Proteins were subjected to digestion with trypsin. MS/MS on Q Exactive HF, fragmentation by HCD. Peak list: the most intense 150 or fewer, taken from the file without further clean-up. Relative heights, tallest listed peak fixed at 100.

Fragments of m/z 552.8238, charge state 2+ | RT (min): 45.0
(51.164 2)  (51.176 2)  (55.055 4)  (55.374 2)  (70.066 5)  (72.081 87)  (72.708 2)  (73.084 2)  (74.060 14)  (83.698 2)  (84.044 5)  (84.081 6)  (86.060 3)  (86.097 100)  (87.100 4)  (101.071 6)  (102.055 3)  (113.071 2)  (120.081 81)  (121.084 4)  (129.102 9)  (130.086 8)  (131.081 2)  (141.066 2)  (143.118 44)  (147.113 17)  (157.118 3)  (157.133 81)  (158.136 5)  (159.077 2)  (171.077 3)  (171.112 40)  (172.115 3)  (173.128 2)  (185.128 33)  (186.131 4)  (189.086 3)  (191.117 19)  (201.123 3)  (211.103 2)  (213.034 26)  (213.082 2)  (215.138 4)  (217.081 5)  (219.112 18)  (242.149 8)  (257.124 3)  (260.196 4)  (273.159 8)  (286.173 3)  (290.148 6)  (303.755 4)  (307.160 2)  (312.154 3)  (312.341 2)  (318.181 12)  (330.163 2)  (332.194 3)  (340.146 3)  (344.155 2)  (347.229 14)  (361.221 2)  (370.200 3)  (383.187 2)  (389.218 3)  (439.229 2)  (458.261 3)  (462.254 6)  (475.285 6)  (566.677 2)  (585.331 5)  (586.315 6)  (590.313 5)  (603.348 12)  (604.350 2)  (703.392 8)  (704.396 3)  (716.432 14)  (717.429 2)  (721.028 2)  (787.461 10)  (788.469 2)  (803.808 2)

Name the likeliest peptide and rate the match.
1. VAFAIQQSIK (99%)

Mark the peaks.
72.081 = imm. V | 73.084 = imm. V iso1 | 84.044 = imm. Q-NH3 | 84.081 = imm. K-NH3 | 86.097 = imm. L/I | 87.100 = imm. L/I iso1 | 101.071 = imm. Q | 120.081 = imm. F | 121.084 = imm. F iso1 | 129.102 = y1-H2O | 130.086 = y1-NH3 | 143.118 = a2 | 147.113 = y1 | 157.133 = internal-AI-CO | 158.136 = internal-AI-CO iso1 | 171.112 = b2 | 172.115 = b2 iso1 | 173.128 = internal-SI-CO | 185.128 = internal-AI | 186.131 = internal-AI iso1 | 191.117 = internal-AF-CO | 201.123 = internal-SI | 219.112 = internal-AF | 242.149 = internal-IQ | 257.124 = internal-QQ | 260.196 = y2 | 290.148 = internal-AFA | 318.181 = b3 | 332.194 = internal-FAI | 344.155 = internal-QQS | 347.229 = y3 | 361.221 = a4 | 389.218 = b4 | 458.261 = y4-NH3 | 475.285 = y4 | 585.331 = y5-H2O | 586.315 = y5-NH3 | 603.348 = y5 | 604.350 = y5 iso1 | 716.432 = y6 | 717.429 = y6 iso1 | 787.461 = y7 | 788.469 = y7 iso1

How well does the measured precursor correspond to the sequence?
Computed m/z 552.8242, giving -0.8 ppm error.

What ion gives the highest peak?
The m/z 86.097 peak is imm. L/I, meaning the immonium ion of leucine or isoleucine.